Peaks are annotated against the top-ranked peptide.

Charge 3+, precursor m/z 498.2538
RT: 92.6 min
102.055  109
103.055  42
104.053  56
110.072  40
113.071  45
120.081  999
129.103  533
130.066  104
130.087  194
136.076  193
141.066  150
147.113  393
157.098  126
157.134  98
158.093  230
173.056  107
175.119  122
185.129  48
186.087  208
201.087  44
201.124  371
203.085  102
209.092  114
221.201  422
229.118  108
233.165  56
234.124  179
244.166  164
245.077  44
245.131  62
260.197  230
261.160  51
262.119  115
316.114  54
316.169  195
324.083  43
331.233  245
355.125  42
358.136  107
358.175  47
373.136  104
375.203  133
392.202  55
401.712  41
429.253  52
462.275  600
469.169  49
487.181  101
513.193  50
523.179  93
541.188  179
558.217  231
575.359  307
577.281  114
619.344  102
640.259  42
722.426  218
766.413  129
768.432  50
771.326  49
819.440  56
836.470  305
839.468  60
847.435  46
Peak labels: 147.113 (y1), 260.197 (y2), 331.233 (y3), 462.275 (y4), 575.359 (y5), 722.426 (y6), 836.470 (y7), 186.087 (b2), 358.136 (b4), 487.181 (b5), 558.217 (b6), 771.326 (b8), 129.103 (y1-H2O), 130.087 (y1-NH3), 819.440 (y7-NH3), 469.169 (b5-H2O), 541.188 (b6-NH3), 640.259 (b7-NH3), 158.093 (a2), 157.134 (internal-AI-CO), 173.056 (internal-GD), 185.129 (internal-AI), 201.087 (internal-EA), 203.085 (internal-MA), 233.165 (internal-FI-CO), 234.124 (internal-NF-CO), 245.077 (internal-DE), 245.131 (internal-IM), 261.160 (internal-FI), 262.119 (internal-NF), 316.114 (internal-DEA), 316.169 (internal-IMA), 373.136 (internal-AGDE), 375.203 (internal-NFI), 392.202 (internal-FIM), 429.253 (internal-IMAI), 102.055 (imm. E), 104.053 (imm. M), 120.081 (imm. F)
Top hit: NAGDEAVNFIMAIK [confident]
Calculated monoisotopic mass: 1491.7392 Da; Precursor error: +0.3 ppm; Cleavages seen: 11 of 13; Protein match: 1,25-dihydroxyvitamin D(3) 24-hydroxylase, mitochondrial (CYP24A1, Q07973); Neutral mass: 1491.740 Da; Residues whose order the peaks leave open: N1-A2, G3-D4

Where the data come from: Sample from Homo sapiens. Recorded for this sample: material: kidney tissue; method: LC-MS/MS, Q Exactive HF. The digestion used trypsin. The fragmentation method was HCD.